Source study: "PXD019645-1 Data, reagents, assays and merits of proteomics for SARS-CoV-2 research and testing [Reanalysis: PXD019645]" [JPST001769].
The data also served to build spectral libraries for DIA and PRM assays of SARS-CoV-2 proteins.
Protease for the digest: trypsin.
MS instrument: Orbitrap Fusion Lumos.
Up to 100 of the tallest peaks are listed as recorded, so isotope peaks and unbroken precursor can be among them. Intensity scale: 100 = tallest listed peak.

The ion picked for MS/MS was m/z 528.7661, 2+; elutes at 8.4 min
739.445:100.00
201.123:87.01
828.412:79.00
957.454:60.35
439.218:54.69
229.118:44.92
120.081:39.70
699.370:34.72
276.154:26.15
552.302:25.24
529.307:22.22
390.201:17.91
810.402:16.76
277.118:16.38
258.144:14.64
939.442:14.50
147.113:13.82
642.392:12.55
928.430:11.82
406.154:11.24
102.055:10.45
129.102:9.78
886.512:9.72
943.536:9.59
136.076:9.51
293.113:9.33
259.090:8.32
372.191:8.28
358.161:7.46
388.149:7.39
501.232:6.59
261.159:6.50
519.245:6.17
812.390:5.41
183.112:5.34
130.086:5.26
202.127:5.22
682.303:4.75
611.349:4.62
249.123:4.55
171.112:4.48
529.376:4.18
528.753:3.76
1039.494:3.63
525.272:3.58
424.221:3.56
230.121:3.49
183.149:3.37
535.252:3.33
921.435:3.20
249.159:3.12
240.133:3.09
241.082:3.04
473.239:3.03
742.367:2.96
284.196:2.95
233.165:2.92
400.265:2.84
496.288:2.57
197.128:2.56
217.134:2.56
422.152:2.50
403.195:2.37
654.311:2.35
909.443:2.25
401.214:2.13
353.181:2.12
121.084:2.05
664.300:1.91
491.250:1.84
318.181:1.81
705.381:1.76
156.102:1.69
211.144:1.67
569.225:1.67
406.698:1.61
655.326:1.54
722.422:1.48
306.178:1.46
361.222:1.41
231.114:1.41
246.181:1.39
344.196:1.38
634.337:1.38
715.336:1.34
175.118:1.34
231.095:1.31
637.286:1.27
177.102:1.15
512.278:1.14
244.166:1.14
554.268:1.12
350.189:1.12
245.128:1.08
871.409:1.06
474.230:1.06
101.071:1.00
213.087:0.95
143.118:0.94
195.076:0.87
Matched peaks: 147.113 -> y1 +K | 276.154 -> y2 +E | 439.218 -> y3 +Y | 552.302 -> y4 +L | 699.370 -> y5 +F | 350.189 -> y5++ | 828.412 -> y6 +E | 957.454 -> y7 +E | 229.118 -> b2 +VE | 358.161 -> b3 +E | 129.102 -> y1-H2O | 130.086 -> y1-NH3 | 258.144 -> y2-H2O | 810.402 -> y6-H2O | 939.442 -> y7-H2O | 201.123 -> a2 | 231.095 -> internal EE-CO | 233.165 -> internal FL-CO | 241.082 -> internal EE-H2O | 249.123 -> internal EF-CO | 259.090 -> internal EE | 261.159 -> internal FL | 277.118 -> internal EF | 293.113 -> internal YE | 372.191 -> internal EFL-H2O | 390.201 -> internal EFL | 424.221 -> internal FLY | 519.245 -> internal EEFL | 102.055 -> E immonium | 120.081 -> F immonium | 136.076 -> Y immonium | 121.084 -> F immonium isotope | 202.127 -> a2 isotope | 230.121 -> b2 isotope
Call: VEEFLYEK (0.99)
Mods: none
Measured neutral mass: 1055.518 Da
Residues the ladder does not order: none